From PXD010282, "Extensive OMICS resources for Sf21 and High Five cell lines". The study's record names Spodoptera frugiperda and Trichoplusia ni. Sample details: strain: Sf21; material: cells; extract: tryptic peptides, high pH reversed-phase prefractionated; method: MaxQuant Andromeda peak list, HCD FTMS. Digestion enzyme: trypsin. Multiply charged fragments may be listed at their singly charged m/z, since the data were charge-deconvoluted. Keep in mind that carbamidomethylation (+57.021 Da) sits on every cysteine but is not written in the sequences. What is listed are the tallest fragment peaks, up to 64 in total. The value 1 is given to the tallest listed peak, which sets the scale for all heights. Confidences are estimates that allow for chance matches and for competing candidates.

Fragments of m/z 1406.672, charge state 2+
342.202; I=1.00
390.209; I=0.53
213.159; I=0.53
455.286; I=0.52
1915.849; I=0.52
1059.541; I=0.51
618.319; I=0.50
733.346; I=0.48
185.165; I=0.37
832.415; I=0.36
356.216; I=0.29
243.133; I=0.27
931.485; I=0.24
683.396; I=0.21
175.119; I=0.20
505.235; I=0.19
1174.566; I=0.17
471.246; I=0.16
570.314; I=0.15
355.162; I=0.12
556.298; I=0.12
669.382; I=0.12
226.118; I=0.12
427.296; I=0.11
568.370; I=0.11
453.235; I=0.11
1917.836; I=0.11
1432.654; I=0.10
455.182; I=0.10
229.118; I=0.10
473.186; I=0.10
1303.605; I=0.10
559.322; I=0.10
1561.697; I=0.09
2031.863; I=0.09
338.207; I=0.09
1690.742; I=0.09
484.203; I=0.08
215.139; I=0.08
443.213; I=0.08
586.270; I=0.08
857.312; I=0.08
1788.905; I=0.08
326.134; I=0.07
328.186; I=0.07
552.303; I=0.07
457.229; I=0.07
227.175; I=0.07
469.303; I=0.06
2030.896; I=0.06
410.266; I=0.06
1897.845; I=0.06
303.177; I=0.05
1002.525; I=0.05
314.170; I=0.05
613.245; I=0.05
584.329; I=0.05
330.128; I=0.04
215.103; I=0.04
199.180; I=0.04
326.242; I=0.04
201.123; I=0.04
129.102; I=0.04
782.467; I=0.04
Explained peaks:
ion	m/z
y1 +R	175.119
y2 +Q	303.177
y3 +S	390.209
y4 +D	505.235
y5 +L	618.319
y6 +D	733.346
y7 +V	832.415
y8 +V	931.485
y9 +A	1002.525
y10 +G	1059.541
y11 +D	1174.566
y12 +E	1303.605
y13 +E	1432.654
y14 +E	1561.697
y15 +E	1690.742
y17 +PQ	1915.849
b2 +VI	213.159
b3 +E	342.202
b4 +L	455.286
b5 +L	568.370
b6 +D	683.396
b7 +V	782.467
y17-H2O	1897.845
a2	185.165
int LL-CO	199.180
int LD-CO	201.123
int DV	215.103
int IE-CO	215.139
int PQ	226.118
int LL	227.175
int LD	229.118
int IE	243.133
int VVD	314.170
int LDV	328.186
int DVD	330.128
int IEL-H2O	338.207
int PQE	355.162
int IEL	356.216
int LDVD	443.213
int IELL	469.303
int ELLD	471.246
int PQEE	484.203
int PQEEE	613.245
Putative peptide: VIELLDVDPQEEEEDGAVVDLDSQR
Reliability: almost certain, 99%
Alternatives: -
Molecular formula: C118H190N30O49 | Theoretical neutral mass: 2811.3298 Da | Matched intensity: 83% | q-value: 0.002